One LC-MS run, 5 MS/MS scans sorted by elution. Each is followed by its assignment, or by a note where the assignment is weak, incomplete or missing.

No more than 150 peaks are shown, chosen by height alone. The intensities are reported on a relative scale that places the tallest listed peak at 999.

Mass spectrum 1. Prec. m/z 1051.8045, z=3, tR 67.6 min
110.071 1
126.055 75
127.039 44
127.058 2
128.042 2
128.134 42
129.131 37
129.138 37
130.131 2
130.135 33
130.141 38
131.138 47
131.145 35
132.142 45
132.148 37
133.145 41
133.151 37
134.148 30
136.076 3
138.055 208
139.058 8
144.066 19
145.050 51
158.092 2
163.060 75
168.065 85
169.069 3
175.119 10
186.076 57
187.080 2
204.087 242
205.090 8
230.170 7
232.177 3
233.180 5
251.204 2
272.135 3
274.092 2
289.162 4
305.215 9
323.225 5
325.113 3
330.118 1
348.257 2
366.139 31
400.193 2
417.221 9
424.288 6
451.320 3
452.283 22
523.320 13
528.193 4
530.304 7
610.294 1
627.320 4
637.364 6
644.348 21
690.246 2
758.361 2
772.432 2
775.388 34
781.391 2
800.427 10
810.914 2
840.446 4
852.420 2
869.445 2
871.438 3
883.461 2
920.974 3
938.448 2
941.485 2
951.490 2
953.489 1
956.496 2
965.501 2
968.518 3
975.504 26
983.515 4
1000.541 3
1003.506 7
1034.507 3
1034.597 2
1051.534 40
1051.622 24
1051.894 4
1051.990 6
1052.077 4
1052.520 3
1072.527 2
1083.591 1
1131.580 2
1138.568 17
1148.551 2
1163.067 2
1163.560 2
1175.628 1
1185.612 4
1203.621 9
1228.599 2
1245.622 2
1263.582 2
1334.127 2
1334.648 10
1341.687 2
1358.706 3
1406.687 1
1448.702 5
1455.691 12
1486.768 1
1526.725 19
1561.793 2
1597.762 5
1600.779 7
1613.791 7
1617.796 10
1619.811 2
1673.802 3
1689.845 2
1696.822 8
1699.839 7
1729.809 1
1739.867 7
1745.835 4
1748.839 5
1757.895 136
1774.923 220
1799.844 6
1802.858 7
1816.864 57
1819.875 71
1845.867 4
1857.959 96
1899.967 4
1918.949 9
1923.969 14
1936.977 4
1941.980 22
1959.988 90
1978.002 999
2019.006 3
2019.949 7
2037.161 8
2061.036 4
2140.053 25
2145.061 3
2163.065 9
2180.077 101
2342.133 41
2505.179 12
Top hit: (tmtpro)-FAN(HexNAc2Hex6)YSIMNLQNR
Posterior probability: 90%
Molecular formula: C124[13C]7H210N22[15N]2O62S | Share of listed intensity explained: 65% | Order not shown by the fragments: S5-I6, N8-N11
Identified fragments:
m/z 128.13: reporter
m/z 129.13: reporter
m/z 129.14: reporter
m/z 130.13: reporter
m/z 130.14: reporter
m/z 130.14: reporter
m/z 131.14: reporter
m/z 131.15: reporter
m/z 132.14: reporter
m/z 132.15: reporter
m/z 133.15: reporter
m/z 133.15: reporter
m/z 134.15: reporter
m/z 138.06: HexNAc fragment
m/z 139.06: HexNAc fragment iso1
m/z 144.07: HexNAc fragment
m/z 168.07: HexNAc-2H2O
m/z 169.07: HexNAc-2H2O iso1
m/z 175.12: y1
m/z 186.08: HexNAc-H2O
m/z 187.08: HexNAc-H2O iso1
m/z 204.09: HexNAc
m/z 205.09: HexNAc iso1
m/z 305.22: tag ion
m/z 366.14: HexHexNAc
m/z 452.28: b1
m/z 523.32: b2
m/z 644.35: y5
m/z 775.39: y6
m/z 975.50: y8
m/z 1138.57: y9
m/z 1774.92: Y0
m/z 1978.00: Y1
m/z 2505.18: Y4

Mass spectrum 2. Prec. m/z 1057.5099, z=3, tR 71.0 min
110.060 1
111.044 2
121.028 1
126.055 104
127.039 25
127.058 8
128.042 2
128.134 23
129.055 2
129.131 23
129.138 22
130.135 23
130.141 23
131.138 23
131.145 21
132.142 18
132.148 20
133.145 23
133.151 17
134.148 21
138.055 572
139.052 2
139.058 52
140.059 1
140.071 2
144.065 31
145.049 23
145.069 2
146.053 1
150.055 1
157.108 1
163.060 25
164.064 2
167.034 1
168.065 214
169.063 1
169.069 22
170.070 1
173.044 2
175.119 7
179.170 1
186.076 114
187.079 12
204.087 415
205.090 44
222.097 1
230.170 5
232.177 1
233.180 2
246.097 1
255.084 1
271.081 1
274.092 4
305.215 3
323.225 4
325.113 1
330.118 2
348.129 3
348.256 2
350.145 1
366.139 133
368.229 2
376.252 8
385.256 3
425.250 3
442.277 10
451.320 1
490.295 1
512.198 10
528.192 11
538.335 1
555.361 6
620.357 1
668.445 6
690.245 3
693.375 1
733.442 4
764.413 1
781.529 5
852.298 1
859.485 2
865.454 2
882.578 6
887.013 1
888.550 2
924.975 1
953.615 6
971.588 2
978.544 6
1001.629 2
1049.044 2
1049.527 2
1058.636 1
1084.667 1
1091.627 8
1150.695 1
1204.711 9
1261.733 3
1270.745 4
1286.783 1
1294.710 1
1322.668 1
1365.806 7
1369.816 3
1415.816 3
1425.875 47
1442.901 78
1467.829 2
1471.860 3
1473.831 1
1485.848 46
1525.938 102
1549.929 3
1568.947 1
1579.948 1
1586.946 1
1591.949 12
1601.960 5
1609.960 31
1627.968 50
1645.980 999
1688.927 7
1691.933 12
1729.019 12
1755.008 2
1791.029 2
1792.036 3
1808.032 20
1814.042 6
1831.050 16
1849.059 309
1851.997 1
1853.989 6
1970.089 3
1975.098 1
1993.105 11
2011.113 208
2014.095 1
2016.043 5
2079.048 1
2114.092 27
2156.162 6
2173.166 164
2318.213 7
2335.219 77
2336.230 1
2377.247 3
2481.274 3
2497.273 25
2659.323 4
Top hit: unknown

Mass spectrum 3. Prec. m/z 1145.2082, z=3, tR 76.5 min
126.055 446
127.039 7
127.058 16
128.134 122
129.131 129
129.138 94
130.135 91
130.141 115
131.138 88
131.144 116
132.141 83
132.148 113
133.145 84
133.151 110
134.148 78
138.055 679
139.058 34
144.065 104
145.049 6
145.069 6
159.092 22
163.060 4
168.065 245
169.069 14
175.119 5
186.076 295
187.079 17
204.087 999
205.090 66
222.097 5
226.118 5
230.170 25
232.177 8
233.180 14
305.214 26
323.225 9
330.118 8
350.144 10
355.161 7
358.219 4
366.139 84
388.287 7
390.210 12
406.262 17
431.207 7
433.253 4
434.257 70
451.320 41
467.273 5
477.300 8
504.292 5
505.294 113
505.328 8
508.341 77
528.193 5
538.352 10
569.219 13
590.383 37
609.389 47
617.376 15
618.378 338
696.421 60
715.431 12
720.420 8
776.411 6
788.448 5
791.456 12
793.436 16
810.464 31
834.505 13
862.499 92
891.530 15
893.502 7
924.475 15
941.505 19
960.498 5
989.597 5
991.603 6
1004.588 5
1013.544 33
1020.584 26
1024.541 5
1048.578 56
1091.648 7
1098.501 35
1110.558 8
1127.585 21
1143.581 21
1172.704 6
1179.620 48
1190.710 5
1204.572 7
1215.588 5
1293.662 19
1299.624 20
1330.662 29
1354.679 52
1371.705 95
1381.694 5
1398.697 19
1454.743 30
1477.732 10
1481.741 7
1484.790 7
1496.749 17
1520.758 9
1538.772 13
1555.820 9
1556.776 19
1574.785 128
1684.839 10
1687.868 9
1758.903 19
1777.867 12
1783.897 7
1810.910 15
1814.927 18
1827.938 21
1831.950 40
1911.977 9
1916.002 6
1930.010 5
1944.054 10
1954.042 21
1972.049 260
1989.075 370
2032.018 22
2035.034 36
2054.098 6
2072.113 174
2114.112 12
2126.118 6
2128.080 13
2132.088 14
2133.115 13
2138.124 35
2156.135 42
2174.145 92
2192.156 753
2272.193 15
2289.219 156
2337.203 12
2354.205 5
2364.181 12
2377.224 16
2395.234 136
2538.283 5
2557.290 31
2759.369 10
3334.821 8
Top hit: (tmtpro)-EALPFWMNSTGK(tmtpro) carrying about 1445 Da of N-glycan of unsettled composition
Posterior probability: 90%
Identified fragments:
m/z 128.13: reporter
m/z 129.13: reporter
m/z 129.14: reporter
m/z 130.14: reporter
m/z 130.14: reporter
m/z 131.14: reporter
m/z 131.14: reporter
m/z 132.14: reporter
m/z 132.15: reporter
m/z 133.15: reporter
m/z 133.15: reporter
m/z 134.15: reporter
m/z 138.06: HexNAc fragment
m/z 139.06: HexNAc fragment iso1
m/z 144.07: HexNAc fragment
m/z 145.07: HexNAc fragment iso1
m/z 159.09: imm W
m/z 168.07: HexNAc-2H2O
m/z 169.07: HexNAc-2H2O iso1
m/z 186.08: HexNAc-H2O
m/z 187.08: HexNAc-H2O iso1
m/z 204.09: HexNAc
m/z 205.09: HexNAc iso1
m/z 305.21: tag ion
m/z 366.14: HexHexNAc
m/z 406.26: a1
m/z 431.21: PFW internal
m/z 434.26: b1
m/z 451.32: y1
m/z 505.29: b2
m/z 508.34: y2
m/z 590.38: a3
m/z 609.39: y3
m/z 618.38: b3
m/z 696.42: y4
m/z 715.43: b4
m/z 793.44: y5-NH3
m/z 810.46: y5
m/z 834.51: a5
m/z 862.50: b5
m/z 924.48: y6-NH3
m/z 941.51: y6
m/z 1020.58: a6
m/z 1048.58: b6
m/z 1127.59: y7
m/z 1179.62: b7
m/z 1293.66: b8
m/z 1354.68: y9-NH3
m/z 1371.71: y9
m/z 1538.77: b11
m/z 1989.08: Y0
m/z 2192.16: Y1
m/z 2395.23: Y2
m/z 2557.29: Y3

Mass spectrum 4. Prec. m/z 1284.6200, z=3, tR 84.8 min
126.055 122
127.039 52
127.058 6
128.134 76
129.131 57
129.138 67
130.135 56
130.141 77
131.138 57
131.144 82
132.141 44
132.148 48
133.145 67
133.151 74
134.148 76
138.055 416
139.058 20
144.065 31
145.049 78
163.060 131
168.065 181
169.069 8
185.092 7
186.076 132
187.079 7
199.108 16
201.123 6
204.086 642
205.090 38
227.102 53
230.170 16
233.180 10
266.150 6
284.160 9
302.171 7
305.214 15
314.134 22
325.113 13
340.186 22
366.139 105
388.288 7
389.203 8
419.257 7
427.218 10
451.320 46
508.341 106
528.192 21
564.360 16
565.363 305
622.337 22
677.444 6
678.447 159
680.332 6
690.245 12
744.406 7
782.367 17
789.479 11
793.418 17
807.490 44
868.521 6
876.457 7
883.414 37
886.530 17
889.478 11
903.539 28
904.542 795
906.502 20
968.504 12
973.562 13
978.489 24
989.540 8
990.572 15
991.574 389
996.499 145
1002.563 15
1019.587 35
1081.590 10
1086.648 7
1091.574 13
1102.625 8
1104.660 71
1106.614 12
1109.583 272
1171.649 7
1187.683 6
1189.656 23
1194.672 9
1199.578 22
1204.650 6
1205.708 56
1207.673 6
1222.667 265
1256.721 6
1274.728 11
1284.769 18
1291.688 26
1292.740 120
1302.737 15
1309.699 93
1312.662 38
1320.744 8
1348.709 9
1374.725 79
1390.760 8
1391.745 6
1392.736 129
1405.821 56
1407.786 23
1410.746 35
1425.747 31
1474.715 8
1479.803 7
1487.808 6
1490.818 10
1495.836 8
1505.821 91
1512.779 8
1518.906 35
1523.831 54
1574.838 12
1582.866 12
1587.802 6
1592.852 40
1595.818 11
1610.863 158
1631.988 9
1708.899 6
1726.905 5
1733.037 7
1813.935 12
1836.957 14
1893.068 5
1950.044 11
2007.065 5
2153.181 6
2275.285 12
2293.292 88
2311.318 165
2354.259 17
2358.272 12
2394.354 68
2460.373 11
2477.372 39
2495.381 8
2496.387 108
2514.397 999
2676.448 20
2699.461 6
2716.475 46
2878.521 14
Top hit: (tmtpro)-N(HexNAc2Hex7)C(cam)TLLLSTLSPELGGK(tmtpro)
Posterior probability: 90%
Molecular formula: C147[13C]14H273N23[15N]4O76S | Share of listed intensity explained: 68% | Order not shown by the fragments: N1-L4
Identified fragments:
m/z 128.13: reporter
m/z 129.13: reporter
m/z 129.14: reporter
m/z 130.14: reporter
m/z 130.14: reporter
m/z 131.14: reporter
m/z 131.14: reporter
m/z 132.14: reporter
m/z 132.15: reporter
m/z 133.15: reporter
m/z 133.15: reporter
m/z 134.15: reporter
m/z 138.06: HexNAc fragment
m/z 139.06: HexNAc fragment iso1
m/z 144.07: HexNAc fragment
m/z 168.07: HexNAc-2H2O
m/z 169.07: HexNAc-2H2O iso1
m/z 185.09: SP internal
m/z 186.08: HexNAc-H2O
m/z 187.08: HexNAc-H2O iso1
m/z 199.11: PE-CO internal
m/z 201.12: LS internal
m/z 204.09: HexNAc
m/z 205.09: HexNAc iso1
m/z 227.10: PE internal
m/z 284.16: LST-H2O internal
m/z 302.17: LST internal
m/z 305.21: tag ion
m/z 314.13: SPE internal
m/z 340.19: PEL internal
m/z 366.14: HexHexNAc
m/z 389.20: STLS internal
m/z 427.22: LSPE internal
m/z 451.32: y1
m/z 508.34: y2
m/z 528.19: Hex2HexNAc
m/z 565.36: y3
m/z 678.45: y4
m/z 789.48: y5-H2O
m/z 793.42: b4
m/z 807.49: y5
m/z 886.53: y6-H2O
m/z 889.48: b5-NH3
m/z 904.54: y6
m/z 906.50: b5
m/z 973.56: y7-H2O
m/z 991.57: y7
m/z 1002.56: b6-NH3
m/z 1019.59: b6
m/z 1104.66: y8
m/z 1106.61: b7
m/z 1189.66: b8-H2O
m/z 1205.71: y9
m/z 1274.73: y10-H2O
m/z 1292.74: y10
m/z 1302.74: b9-H2O
m/z 1405.82: y11
m/z 1407.79: b10
m/z 1518.91: y12
m/z 2311.32: Y0
m/z 2514.40: Y1

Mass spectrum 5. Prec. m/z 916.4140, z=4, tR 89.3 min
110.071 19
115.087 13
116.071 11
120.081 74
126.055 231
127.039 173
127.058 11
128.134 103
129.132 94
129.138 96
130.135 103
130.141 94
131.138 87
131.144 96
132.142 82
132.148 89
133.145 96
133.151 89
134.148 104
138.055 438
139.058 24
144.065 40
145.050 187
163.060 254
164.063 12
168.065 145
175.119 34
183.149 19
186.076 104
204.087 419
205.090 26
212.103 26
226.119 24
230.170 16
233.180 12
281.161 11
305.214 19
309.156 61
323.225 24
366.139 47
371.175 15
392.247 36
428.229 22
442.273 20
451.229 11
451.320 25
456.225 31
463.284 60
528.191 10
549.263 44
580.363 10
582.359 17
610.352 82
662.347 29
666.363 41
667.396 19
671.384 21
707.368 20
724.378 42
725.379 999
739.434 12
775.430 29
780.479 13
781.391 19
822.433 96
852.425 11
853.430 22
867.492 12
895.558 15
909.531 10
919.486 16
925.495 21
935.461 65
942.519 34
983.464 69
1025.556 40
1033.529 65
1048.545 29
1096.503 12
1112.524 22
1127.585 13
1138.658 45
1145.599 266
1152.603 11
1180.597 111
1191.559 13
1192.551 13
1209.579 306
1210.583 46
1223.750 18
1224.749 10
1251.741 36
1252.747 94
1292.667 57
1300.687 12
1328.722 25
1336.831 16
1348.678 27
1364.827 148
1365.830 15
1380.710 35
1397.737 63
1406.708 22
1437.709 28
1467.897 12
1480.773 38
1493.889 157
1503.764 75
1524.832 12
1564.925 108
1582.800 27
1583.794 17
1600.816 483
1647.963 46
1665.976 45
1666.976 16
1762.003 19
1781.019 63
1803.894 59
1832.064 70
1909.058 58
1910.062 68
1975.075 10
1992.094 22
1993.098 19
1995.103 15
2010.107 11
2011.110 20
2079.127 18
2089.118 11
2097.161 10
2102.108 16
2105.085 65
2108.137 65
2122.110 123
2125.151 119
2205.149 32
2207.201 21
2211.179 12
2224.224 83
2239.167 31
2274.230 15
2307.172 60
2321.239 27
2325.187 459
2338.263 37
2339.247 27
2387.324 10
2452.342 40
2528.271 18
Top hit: (tmtpro)-SAFDPPNFPIC(cam)LLGN(HexNAc2Hex7)R
Posterior probability: 90%
Molecular formula: C148[13C]7H245N25[15N]2O71S | Share of listed intensity explained: 50% | Order not shown by the fragments: P9-N15
Identified fragments:
m/z 120.08: imm F
m/z 128.13: reporter
m/z 129.13: reporter
m/z 129.14: reporter
m/z 130.14: reporter
m/z 130.14: reporter
m/z 131.14: reporter
m/z 131.14: reporter
m/z 132.14: reporter
m/z 132.15: reporter
m/z 133.15: reporter
m/z 133.15: reporter
m/z 134.15: reporter
m/z 138.06: HexNAc fragment
m/z 139.06: HexNAc fragment iso1
m/z 144.07: HexNAc fragment
m/z 168.07: HexNAc-2H2O
m/z 175.12: y1
m/z 186.08: HexNAc-H2O
m/z 204.09: HexNAc
m/z 205.09: HexNAc iso1
m/z 212.10: PN internal
m/z 305.21: tag ion
m/z 309.16: PPN internal
m/z 366.14: HexHexNAc
m/z 371.18: PIC(cam) internal
m/z 392.25: b1
m/z 456.23: PPNF internal
m/z 463.28: b2
m/z 582.36: a3
m/z 610.35: b3
m/z 666.36: PPNFPI internal
m/z 707.37: b4-H2O
m/z 725.38: b4
m/z 822.43: b5
m/z 919.49: b6
m/z 925.50: y8-NH3
m/z 942.52: y8
m/z 1033.53: b7
m/z 1152.60: a8
m/z 1180.60: b8
m/z 1380.71: y12-NH3
m/z 1397.74: y12
m/z 2122.11: Y0
m/z 2325.19: Y1
m/z 2528.27: Y2

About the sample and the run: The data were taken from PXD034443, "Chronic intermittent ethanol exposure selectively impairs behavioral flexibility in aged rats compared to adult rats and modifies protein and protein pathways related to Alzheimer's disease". Species of origin: Rattus norvegicus. Conditions of this sample: material: hippocampus; time: aged (70 weeks old at start); tmt mix: ethanol gavage and water gavage rats; fraction: 10. Digestion of the proteins employed trypsin. Analysis was carried out on Q Exactive HF.